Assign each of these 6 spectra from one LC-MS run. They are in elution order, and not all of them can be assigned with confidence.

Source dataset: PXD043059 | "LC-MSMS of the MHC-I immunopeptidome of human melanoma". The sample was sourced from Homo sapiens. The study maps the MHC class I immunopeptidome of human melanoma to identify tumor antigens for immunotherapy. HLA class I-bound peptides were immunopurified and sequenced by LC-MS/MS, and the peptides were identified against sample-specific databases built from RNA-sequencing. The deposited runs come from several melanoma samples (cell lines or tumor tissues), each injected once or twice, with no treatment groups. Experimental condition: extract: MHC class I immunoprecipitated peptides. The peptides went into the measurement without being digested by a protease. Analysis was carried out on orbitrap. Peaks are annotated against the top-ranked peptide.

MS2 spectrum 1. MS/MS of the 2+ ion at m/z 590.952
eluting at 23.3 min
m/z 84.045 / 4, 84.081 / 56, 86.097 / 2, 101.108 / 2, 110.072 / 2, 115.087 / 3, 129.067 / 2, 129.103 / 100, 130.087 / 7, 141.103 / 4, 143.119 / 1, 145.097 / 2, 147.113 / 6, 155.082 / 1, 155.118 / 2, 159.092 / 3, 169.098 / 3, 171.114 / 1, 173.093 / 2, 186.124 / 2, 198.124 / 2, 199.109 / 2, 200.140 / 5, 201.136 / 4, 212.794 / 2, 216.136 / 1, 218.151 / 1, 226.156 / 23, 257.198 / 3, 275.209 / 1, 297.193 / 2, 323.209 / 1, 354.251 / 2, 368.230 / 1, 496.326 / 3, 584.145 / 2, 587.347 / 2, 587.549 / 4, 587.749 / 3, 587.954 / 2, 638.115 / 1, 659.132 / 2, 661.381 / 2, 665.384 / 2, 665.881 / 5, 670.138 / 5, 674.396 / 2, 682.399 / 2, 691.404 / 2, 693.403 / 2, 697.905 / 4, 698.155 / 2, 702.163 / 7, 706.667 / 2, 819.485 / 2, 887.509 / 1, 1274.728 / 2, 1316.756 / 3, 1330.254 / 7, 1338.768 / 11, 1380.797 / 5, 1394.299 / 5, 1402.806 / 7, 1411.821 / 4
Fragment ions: no ion series assigned
Possible identities: unidentified

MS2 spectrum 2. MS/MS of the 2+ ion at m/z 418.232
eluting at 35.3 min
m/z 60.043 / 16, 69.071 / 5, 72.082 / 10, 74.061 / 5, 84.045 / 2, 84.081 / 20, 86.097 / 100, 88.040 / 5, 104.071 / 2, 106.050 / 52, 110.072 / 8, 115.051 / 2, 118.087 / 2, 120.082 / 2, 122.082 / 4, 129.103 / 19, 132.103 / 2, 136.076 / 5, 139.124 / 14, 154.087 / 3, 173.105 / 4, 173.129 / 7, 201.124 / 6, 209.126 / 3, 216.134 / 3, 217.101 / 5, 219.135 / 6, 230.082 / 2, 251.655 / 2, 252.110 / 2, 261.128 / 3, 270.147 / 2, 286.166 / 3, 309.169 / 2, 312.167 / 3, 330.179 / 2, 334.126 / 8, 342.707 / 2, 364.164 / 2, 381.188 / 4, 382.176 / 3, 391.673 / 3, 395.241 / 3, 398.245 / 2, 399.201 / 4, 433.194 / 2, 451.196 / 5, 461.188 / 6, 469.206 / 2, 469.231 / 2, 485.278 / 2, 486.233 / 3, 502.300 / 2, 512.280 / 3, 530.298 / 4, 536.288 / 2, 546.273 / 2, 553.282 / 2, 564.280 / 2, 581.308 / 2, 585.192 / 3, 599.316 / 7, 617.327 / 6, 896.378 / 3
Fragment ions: no ion series assigned
Possible identities: no reliable match

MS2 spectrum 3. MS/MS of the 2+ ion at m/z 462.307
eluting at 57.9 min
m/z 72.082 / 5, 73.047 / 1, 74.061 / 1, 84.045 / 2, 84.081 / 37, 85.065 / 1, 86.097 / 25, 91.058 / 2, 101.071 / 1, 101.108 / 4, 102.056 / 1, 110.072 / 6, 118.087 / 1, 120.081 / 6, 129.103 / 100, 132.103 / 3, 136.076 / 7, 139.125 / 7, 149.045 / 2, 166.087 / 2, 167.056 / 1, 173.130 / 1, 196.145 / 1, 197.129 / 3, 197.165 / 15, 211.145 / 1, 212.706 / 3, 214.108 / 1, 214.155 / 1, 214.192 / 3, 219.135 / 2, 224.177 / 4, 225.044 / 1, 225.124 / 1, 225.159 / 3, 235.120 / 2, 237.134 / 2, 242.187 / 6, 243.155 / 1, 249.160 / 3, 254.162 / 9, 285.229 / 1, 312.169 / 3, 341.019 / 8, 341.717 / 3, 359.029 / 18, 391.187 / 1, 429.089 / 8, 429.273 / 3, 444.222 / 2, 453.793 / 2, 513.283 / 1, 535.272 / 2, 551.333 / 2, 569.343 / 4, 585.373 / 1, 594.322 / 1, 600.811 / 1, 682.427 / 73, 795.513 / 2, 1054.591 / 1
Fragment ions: 132.103 is y1 +L | 219.135 is y2 +S | 429.273 is y4 +PL | 585.373 is y5 +R | 682.427 is y6 +P | 341.717 is y6^2 | 795.513 is y7 +I | 242.187 is b2 +KI | 224.177 is b2-18 | 225.159 is b2-17 | 101.108 is a1 | 214.192 is a2 | 453.793 is parent-17^2 | 551.333 is internal PRPLS | 84.081 is imm. K-17 | 86.097 is imm. L/I
Possible identities:
1) KIPRPLSL: 0.98

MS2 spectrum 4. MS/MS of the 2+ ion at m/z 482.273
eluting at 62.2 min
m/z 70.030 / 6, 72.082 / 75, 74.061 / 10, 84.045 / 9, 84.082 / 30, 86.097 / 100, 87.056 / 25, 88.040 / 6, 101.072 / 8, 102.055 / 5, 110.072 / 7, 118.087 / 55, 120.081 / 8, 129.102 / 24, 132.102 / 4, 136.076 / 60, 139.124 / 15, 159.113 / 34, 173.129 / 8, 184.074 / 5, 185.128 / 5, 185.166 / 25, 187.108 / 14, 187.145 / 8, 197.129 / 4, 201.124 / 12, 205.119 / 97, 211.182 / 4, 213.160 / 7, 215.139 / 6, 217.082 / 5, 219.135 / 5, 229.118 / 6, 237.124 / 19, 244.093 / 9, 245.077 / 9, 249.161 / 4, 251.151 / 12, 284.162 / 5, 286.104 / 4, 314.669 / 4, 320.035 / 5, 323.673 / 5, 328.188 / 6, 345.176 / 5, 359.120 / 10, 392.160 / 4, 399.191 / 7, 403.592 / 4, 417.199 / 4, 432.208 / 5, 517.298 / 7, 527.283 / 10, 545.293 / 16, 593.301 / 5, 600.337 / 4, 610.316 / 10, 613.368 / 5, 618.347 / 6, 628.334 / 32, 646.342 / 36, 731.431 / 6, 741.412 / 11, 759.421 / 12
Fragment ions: 118.087 is y1 +V | 205.119 is y2 +S | 345.176 is b3 +KTD | 432.208 is b4 +S | 545.293 is b5 +I | 646.342 is b6 +T | 323.673 is b6^2 | 759.421 is b7 +I | 187.108 is y2-18 | 527.283 is b5-18 | 628.334 is b6-18 | 314.669 is b6-18^2 | 741.412 is b7-18 | 517.298 is a5 | 618.347 is a6 | 731.431 is a7 | 173.129 is internal SI-28 | 187.145 is internal IT-28 | 197.129 is internal IT-18 | 201.124 is internal SI | 215.139 is internal IT | 217.082 is internal TD | 417.199 is internal TDSI | 72.082 is imm. V | 74.061 is imm. T | 84.082 is imm. K-17 | 86.097 is imm. L/I | 88.040 is imm. D
Possible identities:
1) KTDSITISV: 0.98

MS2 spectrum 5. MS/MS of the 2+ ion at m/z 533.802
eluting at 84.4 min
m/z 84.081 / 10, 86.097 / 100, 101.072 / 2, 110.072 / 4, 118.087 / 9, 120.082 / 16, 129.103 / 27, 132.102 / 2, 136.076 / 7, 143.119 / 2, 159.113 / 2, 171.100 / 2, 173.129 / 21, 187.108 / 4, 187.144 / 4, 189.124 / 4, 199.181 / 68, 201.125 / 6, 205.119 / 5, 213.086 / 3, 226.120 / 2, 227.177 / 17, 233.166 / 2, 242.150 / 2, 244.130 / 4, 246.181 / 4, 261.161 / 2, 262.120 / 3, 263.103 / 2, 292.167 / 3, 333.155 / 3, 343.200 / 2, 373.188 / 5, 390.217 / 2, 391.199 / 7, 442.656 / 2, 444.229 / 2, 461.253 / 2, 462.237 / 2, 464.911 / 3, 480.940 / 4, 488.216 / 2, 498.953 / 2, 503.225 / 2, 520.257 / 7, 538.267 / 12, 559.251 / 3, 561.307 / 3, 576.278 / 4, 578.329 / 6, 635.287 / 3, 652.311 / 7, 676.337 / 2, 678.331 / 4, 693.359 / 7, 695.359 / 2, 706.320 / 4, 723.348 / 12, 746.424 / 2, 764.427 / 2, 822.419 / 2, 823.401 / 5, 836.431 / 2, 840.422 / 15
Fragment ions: 118.087 is y1 +V | 189.124 is y2 +A | 578.329 is y5 +KFN | 693.359 is y6 +D | 840.422 is y7 +F | 227.177 is b2 +LL | 764.427 is b6 | 561.307 is y5-17 | 676.337 is y6-17 | 822.419 is y7-18 | 823.401 is y7-17 | 746.424 is b6-18 | 199.181 is a2 | 233.166 is internal LF-28 | 244.130 is internal DK | 261.161 is internal LF | 262.120 is internal FN | 263.103 is internal FD | 333.155 is internal FNA | 390.217 is internal KFN | 391.199 is internal FDK | 461.253 is internal KFNA | 538.267 is internal FDKF | 84.081 is imm. K-17 | 86.097 is imm. L/I | 120.082 is imm. F
Possible identities:
1) LLFDKFNAV: 0.95

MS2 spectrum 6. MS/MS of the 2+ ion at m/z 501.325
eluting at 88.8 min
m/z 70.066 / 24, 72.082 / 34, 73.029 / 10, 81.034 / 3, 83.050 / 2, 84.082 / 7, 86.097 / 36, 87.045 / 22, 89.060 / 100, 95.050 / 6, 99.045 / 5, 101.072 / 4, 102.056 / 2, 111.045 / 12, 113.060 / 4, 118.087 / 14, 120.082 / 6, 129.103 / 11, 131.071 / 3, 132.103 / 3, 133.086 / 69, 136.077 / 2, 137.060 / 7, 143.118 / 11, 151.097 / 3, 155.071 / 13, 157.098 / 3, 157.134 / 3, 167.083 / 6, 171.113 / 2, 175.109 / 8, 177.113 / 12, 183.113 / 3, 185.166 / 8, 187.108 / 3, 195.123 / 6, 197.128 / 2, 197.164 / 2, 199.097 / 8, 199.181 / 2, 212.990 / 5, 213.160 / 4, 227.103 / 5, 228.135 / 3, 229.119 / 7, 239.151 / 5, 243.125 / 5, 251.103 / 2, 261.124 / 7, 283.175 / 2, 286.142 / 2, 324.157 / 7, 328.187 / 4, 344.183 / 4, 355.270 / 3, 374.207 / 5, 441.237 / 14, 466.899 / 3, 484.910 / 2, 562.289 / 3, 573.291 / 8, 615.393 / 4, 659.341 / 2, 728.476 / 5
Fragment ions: 118.087 is y1 +V | 175.109 is y2 +G | 355.270 is b3 +KLL | 615.393 is b5 +PY | 728.476 is b6 +I | 157.098 is y2-18 | 374.207 is internal LPY | 70.066 is imm. P | 72.082 is imm. V | 84.082 is imm. K-17 | 86.097 is imm. L/I | 136.077 is imm. Y
Possible identities:
1) KLLPYIVGV: 0.65